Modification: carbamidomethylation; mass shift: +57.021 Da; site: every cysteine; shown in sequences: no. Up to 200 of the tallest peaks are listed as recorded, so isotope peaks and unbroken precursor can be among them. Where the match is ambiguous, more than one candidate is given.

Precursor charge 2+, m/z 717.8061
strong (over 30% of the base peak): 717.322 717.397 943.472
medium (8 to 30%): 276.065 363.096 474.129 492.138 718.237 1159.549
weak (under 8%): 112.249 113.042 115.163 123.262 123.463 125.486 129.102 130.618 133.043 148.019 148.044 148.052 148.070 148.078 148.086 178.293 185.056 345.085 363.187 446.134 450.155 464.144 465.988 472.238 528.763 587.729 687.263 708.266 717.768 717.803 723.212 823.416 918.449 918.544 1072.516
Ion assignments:
363.187 → y3 +SEK
943.472 → y9
472.238 → y9++
1072.516 → y10 +E
1159.549 → y11 +S
276.065 → b2 +CD
363.096 → b3 +S
492.138 → b4 +E
129.102 → y1-H2O
345.085 → b3-H2O
474.129 → b4-H2O
133.043 → a1
464.144 → a4
717.803 → precursor++
Likeliest peptide: CDSEPEPGSLSEK (90%)
PTMs: only the fixed ones; Intensity explained: 45%; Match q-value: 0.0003; Protein: Signal-induced proliferation-associated protein 1 (Sipa1, P46062)

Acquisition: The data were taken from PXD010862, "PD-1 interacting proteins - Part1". Species sampled: Mus musculus. Sample details: material: CD4+ effector T cells; extract: Strep-Tactin affinity purification of PD-1 complexes. The proteins underwent trypsin digestion. Spectra were acquired on Orbitrap Fusion Lumos. These are deconvoluted peaks, so an ion of higher charge, the precursor included, can appear at its 1+ m/z.